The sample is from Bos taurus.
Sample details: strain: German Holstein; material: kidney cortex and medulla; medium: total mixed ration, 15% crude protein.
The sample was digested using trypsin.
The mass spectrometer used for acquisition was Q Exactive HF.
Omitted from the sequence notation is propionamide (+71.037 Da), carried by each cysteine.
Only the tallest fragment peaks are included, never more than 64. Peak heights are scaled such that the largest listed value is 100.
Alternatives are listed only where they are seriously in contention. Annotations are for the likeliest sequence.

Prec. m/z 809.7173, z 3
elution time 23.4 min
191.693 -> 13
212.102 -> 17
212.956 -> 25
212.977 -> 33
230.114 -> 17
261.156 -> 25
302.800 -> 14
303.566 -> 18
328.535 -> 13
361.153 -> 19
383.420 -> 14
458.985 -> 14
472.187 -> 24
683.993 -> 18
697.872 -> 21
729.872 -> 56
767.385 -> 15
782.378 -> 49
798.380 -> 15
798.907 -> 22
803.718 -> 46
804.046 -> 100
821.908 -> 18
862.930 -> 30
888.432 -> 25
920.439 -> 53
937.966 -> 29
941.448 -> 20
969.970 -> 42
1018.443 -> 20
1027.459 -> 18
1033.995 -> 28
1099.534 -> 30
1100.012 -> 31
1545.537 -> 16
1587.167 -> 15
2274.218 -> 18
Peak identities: y2 = 261.156, y12^2 = 729.872, y14^2 = 862.930, y15^2 = 920.439, y16^2 = 969.970, y17^2 = 1033.995, y18^2 = 1099.534, b2 = 230.114, b3 = 361.153, b17^2 = 1027.459, y12-CH4SO^2 = 697.872, y15-CH4SO^2 = 888.432, b2-H2O = 212.102, b4-NH3 = 472.187, b17-H2O^2 = 1018.443, precursor-H2O^3 = 803.718, precursor-NH3^3 = 804.046
Potential peptides:
1. QTMQVDEHPRPQTTM[+15.9949]EQLNK | probable, 90%
Modifications: oxidation on M15 | Chemical formula: C99H163N31O36S2 | Mass error: -0.7 ppm | Share of listed intensity explained: 58% | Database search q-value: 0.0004 | Protein: 3-ketoacyl-CoA thiolase, mitochondrial (ACAA2, Q3T0R7) | Neutral mass: 2426.130 Da | Order taken from the database: Q1-T2, E7-H8, P9-Q17, N19-K20